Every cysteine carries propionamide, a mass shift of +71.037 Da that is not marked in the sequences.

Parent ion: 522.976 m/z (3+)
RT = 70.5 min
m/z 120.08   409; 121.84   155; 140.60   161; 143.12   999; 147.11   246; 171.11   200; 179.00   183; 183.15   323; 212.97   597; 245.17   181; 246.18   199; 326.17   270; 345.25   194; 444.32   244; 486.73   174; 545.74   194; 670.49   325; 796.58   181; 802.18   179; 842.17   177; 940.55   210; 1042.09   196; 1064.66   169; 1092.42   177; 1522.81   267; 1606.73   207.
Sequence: GIPLDQGSELLVVVK (prob. 90%)
Modifications: none
Molecular formula: C71H123N17O22
Calculated mass: 1565.9029 Da
Matched intensity: 39%
Bonds covered: 6 of 14
Residues the ladder does not order: G1-I2, P3-E9
What each peak is:
a2 143.12
y1 147.11
b2 171.11
y2 246.18
PLD internal 326.17
y3 345.25
y4 444.32
y6 670.49

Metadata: The sample is from Bos taurus. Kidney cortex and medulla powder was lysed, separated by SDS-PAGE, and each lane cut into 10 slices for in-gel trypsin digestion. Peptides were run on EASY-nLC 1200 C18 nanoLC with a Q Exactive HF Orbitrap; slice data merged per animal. The sample: strain: German Holstein; material: kidney cortex and medulla; medium: total mixed ration, 15% crude protein. The protease used was trypsin. The instrument in this experiment was Q Exactive HF.